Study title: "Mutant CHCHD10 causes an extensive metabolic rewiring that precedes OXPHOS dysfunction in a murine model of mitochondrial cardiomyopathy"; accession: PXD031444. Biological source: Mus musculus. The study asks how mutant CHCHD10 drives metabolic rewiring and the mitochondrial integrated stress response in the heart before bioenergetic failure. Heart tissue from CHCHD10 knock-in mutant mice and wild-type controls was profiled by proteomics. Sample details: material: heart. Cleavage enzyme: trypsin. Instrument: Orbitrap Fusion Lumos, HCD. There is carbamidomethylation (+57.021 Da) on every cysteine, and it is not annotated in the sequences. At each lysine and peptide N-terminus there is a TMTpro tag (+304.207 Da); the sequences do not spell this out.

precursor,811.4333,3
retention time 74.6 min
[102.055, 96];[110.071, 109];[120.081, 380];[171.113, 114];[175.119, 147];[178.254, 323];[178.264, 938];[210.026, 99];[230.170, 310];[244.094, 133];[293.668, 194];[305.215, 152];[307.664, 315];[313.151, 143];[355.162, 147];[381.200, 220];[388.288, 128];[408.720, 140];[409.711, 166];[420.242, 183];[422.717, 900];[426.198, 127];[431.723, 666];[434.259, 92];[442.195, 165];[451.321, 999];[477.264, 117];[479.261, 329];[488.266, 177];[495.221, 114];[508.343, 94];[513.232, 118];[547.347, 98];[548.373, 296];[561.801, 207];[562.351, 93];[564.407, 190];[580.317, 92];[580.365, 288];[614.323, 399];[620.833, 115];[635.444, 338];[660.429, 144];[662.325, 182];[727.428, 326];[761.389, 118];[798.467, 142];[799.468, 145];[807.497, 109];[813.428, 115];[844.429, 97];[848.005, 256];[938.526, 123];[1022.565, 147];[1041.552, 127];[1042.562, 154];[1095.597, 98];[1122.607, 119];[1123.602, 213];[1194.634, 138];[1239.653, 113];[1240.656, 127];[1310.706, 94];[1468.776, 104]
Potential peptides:
1. DGHFTLFAPTNEAFEK (confidence 0.99)
Molecular formula: C100[13C]14H168N22[15N]4O32; Monoisotopic mass: 2431.2669 Da; Intensity explained: 57%; Backbone bonds with an ion: 13 of 15; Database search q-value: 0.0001; Protein match: Periostin (Postn, Q62009); Protein positions: 268-283; Species: Mus musculus; Stretches of unproven order: P9-T10, N11-E12
Ion assignments:
[102.055, 96] (immonium E);[110.071, 109] (immonium H);[120.081, 380] (immonium F);[171.113, 114] (none);[175.119, 147] (none);[178.254, 323] (none);[178.264, 938] (none);[210.026, 99] (none);[230.170, 310] (none);[244.094, 133] (NE internal);[293.668, 194] (none);[305.215, 152] (tag ion);[307.664, 315] (b3^2);[313.151, 143] (PTN internal);[355.162, 147] (none);[381.200, 220] (b4^2);[388.288, 128] (none);[408.720, 140] (none);[409.711, 166] (none);[420.242, 183] (b1);[422.717, 900] (b5-H2O^2);[426.198, 127] (none);[431.723, 666] (b5^2);[434.259, 92] (none);[442.195, 165] (PTNE internal);[451.321, 999] (y1);[477.264, 117] (b2);[479.261, 329] (b6-H2O^2);[488.266, 177] (b6^2);[495.221, 114] (none);[508.343, 94] (none);[513.232, 118] (PTNEA internal);[547.347, 98] (none);[548.373, 296] (none);[561.801, 207] (b7^2);[562.351, 93] (y2-H2O);[564.407, 190] (none);[580.317, 92] (none);[580.365, 288] (y2);[614.323, 399] (b3);[620.833, 115] (none);[635.444, 338] (none);[660.429, 144] (none);[662.325, 182] (none);[727.428, 326] (y3);[761.389, 118] (b4);[798.467, 142] (y4);[799.468, 145] (y4 iso1);[807.497, 109] (none);[813.428, 115] (none);[844.429, 97] (b5-H2O);[848.005, 256] (none);[938.526, 123] (none);[1022.565, 147] (none);[1041.552, 127] (y6);[1042.562, 154] (y6 iso1);[1095.597, 98] (none);[1122.607, 119] (b7);[1123.602, 213] (none);[1194.634, 138] (none);[1239.653, 113] (y8);[1240.656, 127] (y8 iso1);[1310.706, 94] (y9);[1468.776, 104] (none)